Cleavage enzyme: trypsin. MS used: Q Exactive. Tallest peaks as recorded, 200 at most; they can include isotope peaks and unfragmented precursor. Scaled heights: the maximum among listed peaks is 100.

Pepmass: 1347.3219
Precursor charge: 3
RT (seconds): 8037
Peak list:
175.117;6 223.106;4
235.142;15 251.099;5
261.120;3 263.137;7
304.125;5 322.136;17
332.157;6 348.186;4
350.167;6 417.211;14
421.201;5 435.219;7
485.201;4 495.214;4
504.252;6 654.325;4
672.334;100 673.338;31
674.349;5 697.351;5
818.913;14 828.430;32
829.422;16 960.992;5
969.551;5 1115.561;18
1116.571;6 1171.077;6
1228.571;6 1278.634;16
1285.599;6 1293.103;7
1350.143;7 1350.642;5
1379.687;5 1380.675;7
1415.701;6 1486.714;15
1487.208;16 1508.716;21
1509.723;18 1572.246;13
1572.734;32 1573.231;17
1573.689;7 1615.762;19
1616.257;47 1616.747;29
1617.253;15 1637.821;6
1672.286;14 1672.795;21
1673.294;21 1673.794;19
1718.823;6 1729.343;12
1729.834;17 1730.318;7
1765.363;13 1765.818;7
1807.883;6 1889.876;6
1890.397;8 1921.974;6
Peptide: YVSYALLSGDSSVLEDRC[Trioxidation]LNGLKETYSSLGVPASGNAR
How sure: doubtful, 35%
Annotation: 175.117 [y1], 223.106 [int. SY-CO], 235.142 [a2], 251.099 [int. SY], 263.137 [b2], 304.125 [int. SYA-H2O], 322.136 [int. SYA], 332.157 [b3-H2O], 348.186 [int. YAL], 350.167 [b3], 417.211 [y4], 435.219 [int. SYAL], 495.214 [b4-H2O], 504.252 [y5], 654.325 [y7-H2O], 672.334 [y7], 673.338 [y7+i], 697.351 [b6], 818.913 [y16^2], 828.430 [y9], 960.992 [y19^2], 1115.561 [y12], 1116.571 [y12+i], 1171.077 [y22^2], 1228.571 [y23^2], 1278.634 [y13], 1293.103 [y24^2], 1379.687 [y14], 1508.716 [y15], 1509.723 [y15+i], 1572.246 [y30^2], 1572.734 [y30^2+i], 1573.231 [y30^2+2i], 1615.762 [y31^2], 1616.257 [y31^2+i], 1616.747 [y31^2+2i], 1617.253 [y31^2+3i], 1672.286 [y32^2], 1672.795 [y32^2+i], 1673.294 [y32^2+2i], 1673.794 [y32^2+3i]